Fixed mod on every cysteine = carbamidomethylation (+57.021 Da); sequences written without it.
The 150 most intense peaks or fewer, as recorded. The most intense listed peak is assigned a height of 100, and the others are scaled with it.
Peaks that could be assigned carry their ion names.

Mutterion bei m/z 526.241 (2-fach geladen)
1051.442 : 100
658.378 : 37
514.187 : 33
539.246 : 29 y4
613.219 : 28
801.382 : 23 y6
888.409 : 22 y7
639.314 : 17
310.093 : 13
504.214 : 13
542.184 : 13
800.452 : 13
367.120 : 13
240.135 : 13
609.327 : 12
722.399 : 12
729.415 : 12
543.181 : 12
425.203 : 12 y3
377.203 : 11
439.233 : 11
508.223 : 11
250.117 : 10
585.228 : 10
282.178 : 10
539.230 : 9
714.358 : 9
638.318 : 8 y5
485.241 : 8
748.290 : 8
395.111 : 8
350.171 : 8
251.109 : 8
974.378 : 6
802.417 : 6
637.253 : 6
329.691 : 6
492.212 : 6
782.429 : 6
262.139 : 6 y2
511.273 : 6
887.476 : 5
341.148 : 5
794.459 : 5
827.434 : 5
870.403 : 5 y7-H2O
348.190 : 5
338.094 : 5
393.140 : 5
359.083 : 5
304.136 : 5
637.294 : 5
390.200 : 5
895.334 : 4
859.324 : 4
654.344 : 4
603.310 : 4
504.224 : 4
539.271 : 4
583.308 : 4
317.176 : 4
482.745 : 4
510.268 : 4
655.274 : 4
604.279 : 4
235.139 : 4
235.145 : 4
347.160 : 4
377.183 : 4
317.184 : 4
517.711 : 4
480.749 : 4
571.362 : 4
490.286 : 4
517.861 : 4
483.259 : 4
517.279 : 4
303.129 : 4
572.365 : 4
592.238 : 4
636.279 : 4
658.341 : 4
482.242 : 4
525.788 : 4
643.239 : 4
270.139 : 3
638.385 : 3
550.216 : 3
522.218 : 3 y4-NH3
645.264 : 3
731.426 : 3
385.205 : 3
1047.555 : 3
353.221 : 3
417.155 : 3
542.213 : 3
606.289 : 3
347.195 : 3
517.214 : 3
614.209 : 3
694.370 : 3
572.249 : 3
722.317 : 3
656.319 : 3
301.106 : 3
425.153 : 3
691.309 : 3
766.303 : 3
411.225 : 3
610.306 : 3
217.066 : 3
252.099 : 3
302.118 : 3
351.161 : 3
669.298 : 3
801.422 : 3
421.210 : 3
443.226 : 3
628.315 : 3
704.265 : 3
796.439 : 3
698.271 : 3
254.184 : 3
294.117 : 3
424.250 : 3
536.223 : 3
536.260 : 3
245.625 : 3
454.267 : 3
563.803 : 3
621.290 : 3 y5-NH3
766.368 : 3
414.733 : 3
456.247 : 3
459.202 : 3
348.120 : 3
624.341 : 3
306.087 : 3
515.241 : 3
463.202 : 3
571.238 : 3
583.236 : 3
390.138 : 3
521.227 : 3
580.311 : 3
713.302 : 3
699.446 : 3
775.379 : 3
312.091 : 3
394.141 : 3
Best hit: YSYVNYDK
Match confidence: 90%
Elemental formula: C49H66N10O16; Calculated monoisotopic mass: 1050.4658 Da; Intensity explained: 11%; Bonds covered: 6 of 7; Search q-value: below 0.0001; Protein: Vacuolar transporter chaperone complex subunit 4 (vtc4, P78810)

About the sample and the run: Species: Schizosaccharomyces pombe 927. Experimental condition: material: mitochondria; extract: anti-cMyc immunoprecipitate. The digesting enzyme was trypsin. Acquisition was done on timsTOF Pro.